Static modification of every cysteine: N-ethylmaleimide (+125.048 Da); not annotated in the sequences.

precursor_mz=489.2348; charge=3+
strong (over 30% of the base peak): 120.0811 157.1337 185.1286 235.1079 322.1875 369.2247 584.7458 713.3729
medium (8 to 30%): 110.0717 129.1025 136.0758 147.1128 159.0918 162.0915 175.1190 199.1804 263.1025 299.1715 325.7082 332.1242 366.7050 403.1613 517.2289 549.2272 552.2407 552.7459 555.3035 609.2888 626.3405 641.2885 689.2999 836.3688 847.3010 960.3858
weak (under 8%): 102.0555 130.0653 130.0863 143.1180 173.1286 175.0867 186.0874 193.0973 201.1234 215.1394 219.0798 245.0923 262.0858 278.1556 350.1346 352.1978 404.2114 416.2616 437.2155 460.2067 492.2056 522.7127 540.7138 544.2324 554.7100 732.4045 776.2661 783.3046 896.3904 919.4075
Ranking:
  ALIANM[Oxidation]FHDDFR (confidence 99%)
Modifications: oxidation on M6; Theoretical neutral mass: 1464.6820 Da; Error: +0.4 ppm; Intensity explained: 62%; Bond coverage: 10 of 11; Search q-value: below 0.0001
Ions assigned: 110.0717 = imm(H) | 120.0811 = imm(F) | 157.1337 = a2+ | 175.1190 = y1+ | 185.1286 = b2+ | 186.0874 = AN internal | 235.1079 = DF-CO internal | 262.0858 = NM[Oxidation] internal | 263.1025 = DF internal | 299.1715 = IAN internal | 322.1875 = y2+ | 437.2155 = y3+ | 460.2067 = y7-CH4SO++ | 492.2056 = y7++ | 517.2289 = y8-CH4SO++ | 540.7138 = y8-NH3++ | 549.2272 = y8++ | 552.2407 = y4+ | 552.7459 = y9-CH4SO++ | 584.7458 = y9++ | 609.2888 = y10-CH4SO++ | 641.2885 = y10++ | 689.2999 = y5+ | 836.3688 = y6+ | 919.4075 = y7-CH4SO+

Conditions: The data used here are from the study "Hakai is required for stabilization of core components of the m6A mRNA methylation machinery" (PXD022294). Species sampled: Drosophila melanogaster. Conditions of this sample: strain: S2R+; material: cells; genotype: control knockdown (lacZ dsRNA). Digestion was done with trypsin. Instrument: Q Exactive Plus (fragmentation by HCD).